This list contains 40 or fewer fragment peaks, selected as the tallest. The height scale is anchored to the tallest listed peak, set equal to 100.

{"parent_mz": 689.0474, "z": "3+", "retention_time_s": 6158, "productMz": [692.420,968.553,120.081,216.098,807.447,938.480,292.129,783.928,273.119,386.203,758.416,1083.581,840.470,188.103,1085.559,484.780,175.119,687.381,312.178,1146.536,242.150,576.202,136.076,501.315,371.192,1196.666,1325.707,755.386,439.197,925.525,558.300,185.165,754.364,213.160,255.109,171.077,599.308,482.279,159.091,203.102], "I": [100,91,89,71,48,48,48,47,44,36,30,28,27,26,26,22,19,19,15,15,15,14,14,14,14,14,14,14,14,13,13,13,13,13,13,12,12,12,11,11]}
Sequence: NTGLIGAIELDPIAGEPTKR [99%]
Modified residues: none; Elemental formula: C90H153N25O30; Intensity explained: 50%; Bond coverage: 12 of 19
Marked peaks: 175.119 [y(1)] | 188.103 [a(2)] | 216.098 [b(2)] | 242.150 [int. IGA] | 255.109 [b(3)-H2O] | 273.119 [b(3)] | 371.192 [int. GAIE] | 386.203 [b(4)] | 484.780 [y(9)^2] | 501.315 [y(4)] | 687.381 [y(6)] | 758.416 [y(7)] | 783.928 [y(15)^2] | 840.470 [y(16)^2] | 925.525 [y(18)^2] | 968.553 [y(9)] | 1083.581 [y(10)] | 1196.666 [y(11)] | 1325.707 [y(12)]

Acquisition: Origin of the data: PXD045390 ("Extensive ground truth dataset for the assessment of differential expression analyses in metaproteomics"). Protease: trypsin. The spectra come from Orbitrap Exploris 480, and fragmentation was by HCD.